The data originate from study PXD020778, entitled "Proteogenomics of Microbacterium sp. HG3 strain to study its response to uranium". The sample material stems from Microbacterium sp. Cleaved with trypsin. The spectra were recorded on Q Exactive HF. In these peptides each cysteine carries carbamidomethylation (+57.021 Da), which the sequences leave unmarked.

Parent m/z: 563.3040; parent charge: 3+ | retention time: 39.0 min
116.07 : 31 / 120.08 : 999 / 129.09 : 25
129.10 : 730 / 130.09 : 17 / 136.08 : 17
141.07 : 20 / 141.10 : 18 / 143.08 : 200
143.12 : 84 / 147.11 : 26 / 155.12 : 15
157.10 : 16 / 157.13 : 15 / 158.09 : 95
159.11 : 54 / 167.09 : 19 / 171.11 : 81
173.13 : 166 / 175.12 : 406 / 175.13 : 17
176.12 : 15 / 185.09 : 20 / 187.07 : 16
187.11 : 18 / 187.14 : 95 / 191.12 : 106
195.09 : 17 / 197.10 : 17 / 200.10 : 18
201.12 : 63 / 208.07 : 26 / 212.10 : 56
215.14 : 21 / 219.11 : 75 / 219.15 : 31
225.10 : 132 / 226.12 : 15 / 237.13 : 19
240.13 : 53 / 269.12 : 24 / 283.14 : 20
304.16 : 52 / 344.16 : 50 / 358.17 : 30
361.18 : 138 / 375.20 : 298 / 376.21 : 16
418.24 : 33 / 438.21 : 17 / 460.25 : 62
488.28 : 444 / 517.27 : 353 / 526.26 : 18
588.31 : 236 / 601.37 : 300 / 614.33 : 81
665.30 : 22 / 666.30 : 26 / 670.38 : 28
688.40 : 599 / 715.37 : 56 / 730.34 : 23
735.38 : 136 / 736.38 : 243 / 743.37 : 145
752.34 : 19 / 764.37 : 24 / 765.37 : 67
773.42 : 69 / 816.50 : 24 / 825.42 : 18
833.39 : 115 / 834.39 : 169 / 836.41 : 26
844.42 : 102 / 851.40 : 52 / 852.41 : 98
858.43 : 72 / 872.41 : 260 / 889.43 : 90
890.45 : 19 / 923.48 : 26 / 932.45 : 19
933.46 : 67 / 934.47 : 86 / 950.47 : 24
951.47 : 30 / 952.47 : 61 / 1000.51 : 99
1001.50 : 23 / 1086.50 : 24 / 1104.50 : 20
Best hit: AASLRDEEKSLLAER
Posterior probability: 99%
Not ruled out: none in contention
Modified residues: none
Molecular formula: C70H122N22O26
Precursor mass error: +0.1 ppm
Explained intensity: 37%
Bond coverage: 10 of 14
Neutral mass: 1686.890 Da
Order not shown by the fragments: S3-D6
Ions assigned:
y_1	175.12
y_2	304.16
y_3	375.20
y_4	488.28
y_5	601.37
y_6	688.40
y_7	816.50
y_13^2	773.42
b_2	143.08
b_6	614.33
b_7	743.37
b_8	872.41
b_9	1000.51
y_1-17	158.09
y_3-17	358.17
y_6-18	670.38
b_3-18	212.10
a_7	715.37
a_8	844.42
y_1 13C	176.12